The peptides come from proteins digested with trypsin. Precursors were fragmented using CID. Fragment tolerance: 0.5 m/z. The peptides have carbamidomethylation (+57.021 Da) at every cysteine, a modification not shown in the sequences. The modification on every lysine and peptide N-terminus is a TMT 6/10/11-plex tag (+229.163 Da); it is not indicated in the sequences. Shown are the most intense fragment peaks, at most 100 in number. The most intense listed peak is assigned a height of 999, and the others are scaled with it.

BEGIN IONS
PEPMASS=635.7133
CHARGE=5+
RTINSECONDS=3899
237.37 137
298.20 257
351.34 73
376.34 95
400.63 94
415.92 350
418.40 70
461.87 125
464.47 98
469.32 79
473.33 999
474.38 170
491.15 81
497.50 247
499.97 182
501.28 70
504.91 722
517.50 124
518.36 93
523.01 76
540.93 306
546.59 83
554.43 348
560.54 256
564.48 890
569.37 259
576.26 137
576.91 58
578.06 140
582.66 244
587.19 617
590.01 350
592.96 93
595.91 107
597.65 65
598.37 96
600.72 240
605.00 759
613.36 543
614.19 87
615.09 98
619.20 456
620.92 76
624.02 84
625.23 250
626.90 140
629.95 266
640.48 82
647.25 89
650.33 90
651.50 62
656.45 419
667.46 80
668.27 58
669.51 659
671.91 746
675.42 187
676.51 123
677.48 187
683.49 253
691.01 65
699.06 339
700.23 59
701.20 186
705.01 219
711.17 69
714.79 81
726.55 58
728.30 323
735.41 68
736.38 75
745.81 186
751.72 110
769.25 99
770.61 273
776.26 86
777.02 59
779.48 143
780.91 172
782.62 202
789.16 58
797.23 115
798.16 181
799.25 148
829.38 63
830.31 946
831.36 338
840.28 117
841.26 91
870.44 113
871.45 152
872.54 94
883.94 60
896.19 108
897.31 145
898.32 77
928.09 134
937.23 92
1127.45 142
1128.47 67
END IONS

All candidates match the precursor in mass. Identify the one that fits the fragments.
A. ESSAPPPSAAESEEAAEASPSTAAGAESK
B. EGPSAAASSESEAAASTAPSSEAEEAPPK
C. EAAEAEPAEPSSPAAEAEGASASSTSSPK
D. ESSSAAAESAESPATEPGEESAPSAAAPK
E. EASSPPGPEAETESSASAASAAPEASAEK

C fits best. The b and y ions that match come to 4 for A, 6 for B, 20 for C, 8 for D and 9 for E.

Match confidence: secure
Peak assignments: [(237.37, "y2++"), (376.34, "y1+"), (418.40, "y6++"), (461.87, "y7++"), (473.33, "y2+"), (474.38, "y2+ isotope"), (501.28, "b3+"), (540.93, "y9++"), (605.00, "y11++"), (647.25, "y4+"), (669.51, "y12++"), (701.20, "b5+"), (705.01, "y13++"), (769.25, "y14++"), (830.31, "b6+"), (831.36, "b6+ isotope"), (840.28, "y16++"), (883.94, "b16++"), (1127.45, "b9+"), (1128.47, "b9+ isotope")]